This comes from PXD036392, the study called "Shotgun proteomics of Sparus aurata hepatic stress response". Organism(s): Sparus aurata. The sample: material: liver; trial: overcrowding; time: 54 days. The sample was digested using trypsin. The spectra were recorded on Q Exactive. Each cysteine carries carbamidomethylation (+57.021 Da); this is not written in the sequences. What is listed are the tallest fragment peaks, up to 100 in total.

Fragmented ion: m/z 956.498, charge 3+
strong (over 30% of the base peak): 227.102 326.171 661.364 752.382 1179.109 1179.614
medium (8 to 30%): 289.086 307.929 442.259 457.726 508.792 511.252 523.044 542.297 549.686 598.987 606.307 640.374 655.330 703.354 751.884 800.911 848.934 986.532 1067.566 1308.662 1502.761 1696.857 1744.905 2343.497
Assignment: GQPEVPPGLPAQPPPPPPPAGGSSGGGDKPK
Match confidence: 60%
Explained peaks: int. PEV at 326.171 | b5 at 511.252 | y14(2+) at 606.307 | y16(2+) at 703.354 | y17(2+) at 751.884 | y17(2+) 13C at 752.382 | y19(2+) at 848.934 | y26(2+) at 1179.109 | y26(2+) 13C at 1179.614 | y15 at 1308.662 | y17 at 1502.761 | y19 at 1696.857